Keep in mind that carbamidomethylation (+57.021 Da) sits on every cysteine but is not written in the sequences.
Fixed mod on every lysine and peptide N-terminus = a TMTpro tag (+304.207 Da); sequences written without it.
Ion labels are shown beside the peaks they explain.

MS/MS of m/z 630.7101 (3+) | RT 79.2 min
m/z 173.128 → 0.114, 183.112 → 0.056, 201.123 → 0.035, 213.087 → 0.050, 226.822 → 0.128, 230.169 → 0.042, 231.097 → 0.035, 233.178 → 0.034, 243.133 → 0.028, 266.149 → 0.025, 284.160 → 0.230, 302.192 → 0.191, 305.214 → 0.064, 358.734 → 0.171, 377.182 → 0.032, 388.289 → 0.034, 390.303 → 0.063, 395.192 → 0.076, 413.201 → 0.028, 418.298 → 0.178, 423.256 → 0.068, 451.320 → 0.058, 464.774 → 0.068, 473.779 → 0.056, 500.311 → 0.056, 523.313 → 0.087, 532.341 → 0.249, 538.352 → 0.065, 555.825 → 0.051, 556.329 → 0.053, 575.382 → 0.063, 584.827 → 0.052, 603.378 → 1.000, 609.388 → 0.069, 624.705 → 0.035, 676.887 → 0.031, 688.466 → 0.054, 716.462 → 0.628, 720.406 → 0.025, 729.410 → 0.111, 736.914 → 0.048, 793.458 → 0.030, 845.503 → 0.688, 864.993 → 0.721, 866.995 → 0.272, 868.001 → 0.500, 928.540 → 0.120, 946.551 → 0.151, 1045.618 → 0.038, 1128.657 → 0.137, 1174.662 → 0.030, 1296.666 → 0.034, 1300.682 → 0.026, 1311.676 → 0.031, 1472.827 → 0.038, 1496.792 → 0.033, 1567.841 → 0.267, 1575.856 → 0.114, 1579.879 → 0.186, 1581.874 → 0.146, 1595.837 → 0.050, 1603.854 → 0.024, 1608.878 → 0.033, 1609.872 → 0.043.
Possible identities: unknown

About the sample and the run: The peptides come from proteins digested with trypsin. The data come from Orbitrap Fusion Lumos.